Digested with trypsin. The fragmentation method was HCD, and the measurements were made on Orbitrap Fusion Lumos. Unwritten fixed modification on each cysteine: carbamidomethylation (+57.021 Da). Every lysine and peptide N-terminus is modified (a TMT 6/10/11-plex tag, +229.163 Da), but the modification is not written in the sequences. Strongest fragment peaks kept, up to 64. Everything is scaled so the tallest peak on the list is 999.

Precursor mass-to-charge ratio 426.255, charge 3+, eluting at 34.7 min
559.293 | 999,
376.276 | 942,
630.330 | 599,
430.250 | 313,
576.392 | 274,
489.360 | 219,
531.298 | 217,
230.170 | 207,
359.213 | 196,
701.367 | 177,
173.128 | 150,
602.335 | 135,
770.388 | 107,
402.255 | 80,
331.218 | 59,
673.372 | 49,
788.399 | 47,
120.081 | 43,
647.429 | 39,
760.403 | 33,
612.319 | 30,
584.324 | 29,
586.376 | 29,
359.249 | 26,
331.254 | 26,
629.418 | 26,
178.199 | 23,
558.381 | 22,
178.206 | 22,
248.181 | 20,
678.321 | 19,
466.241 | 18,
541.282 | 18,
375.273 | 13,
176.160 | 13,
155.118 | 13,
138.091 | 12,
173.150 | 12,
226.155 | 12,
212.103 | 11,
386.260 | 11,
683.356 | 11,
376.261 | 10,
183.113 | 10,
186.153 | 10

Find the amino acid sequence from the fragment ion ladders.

With m/z 426.255 and charge 3+, the precursor has a neutral mass of 1275.743 Da.

y series (read from the C-terminus; start 19.018, water plus a proton):
y1 376.276: +357.258 = K(+229.16)
y2 489.360: +113.084 = L/I
y3 576.392: +87.032 = S
y4 647.429: +71.037 = A
Last y -> MH+ (whole peptide): 629.32 = unidentified residues

The b series goes from the N-terminus, and its starting value is a proton (1.007):
b1 359.213: +358.206 = E with the terminal +229.16
b2 430.250: +71.037 = A
b3 559.293: +129.043 = E
b4 630.330: +71.037 = A
b5 701.367: +71.037 = A
b6 788.399: +87.032 = S
What is left from the last b ion to MH+ less water: 470.34 = tentatively K(+229.16) + L/I, order unknown

For the matched peptide, EAEAASIK, the calculated mass is 1275.744 Da. The ladders do not distinguish L from I.

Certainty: 0.99
Peak identities: 376.276 is y_1, 489.360 is y_2, 576.392 is y_3, 647.429 is y_4, 359.213 is b_1, 430.250 is b_2, 559.293 is b_3, 630.330 is b_4, 701.367 is b_5, 788.399 is b_6, 359.249 is y_1-NH3, 558.381 is y_3-H2O, 629.418 is y_4-H2O, 541.282 is b_3-H2O, 612.319 is b_4-H2O, 683.356 is b_5-H2O, 770.388 is b_6-H2O, 331.218 is a_1, 402.255 is a_2, 531.298 is a_3, 602.335 is a_4, 673.372 is a_5, 760.403 is a_6, 230.170 is tag ion